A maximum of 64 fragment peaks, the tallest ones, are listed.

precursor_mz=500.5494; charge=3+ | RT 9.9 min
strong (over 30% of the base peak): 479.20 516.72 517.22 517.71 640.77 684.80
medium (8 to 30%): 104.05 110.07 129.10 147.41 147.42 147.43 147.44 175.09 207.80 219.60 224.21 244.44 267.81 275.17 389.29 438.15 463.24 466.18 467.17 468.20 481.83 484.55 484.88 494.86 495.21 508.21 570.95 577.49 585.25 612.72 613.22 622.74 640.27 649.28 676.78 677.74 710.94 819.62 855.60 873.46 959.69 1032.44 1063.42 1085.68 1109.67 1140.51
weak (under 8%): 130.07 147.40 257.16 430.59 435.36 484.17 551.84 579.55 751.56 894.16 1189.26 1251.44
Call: MAQHPC(+57.02)QDQEQK (fairly confident)
Mods: carbamidomethylation on C6
Chemical formula: C59H94N20O22S2
Calculated mass: 1498.6293 Da
Mass error: -1.9 ppm
Explained intensity: 36%
Measured neutral mass: 1498.626 Da
Annotated peaks: 104.05 -> Imm-M; 110.07 -> Imm-H; 129.10 -> y1-H2O; 175.09 -> a2; 257.16 -> y2-H2O; 275.17 -> y2; 468.20 -> b4; 508.21 -> y8-NH3²⁺; 516.72 -> y8²⁺; 585.25 -> y9²⁺; 640.27 -> y10-H2O²⁺; 640.77 -> y10-NH3²⁺; 649.28 -> y10²⁺; 684.80 -> y11²⁺; 1032.44 -> y8

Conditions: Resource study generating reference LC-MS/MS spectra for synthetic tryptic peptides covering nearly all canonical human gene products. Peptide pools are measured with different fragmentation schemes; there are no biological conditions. Sample details: run type: standard. The spectra were recorded with HCD fragmentation. Origin: chemical peptide synthesis.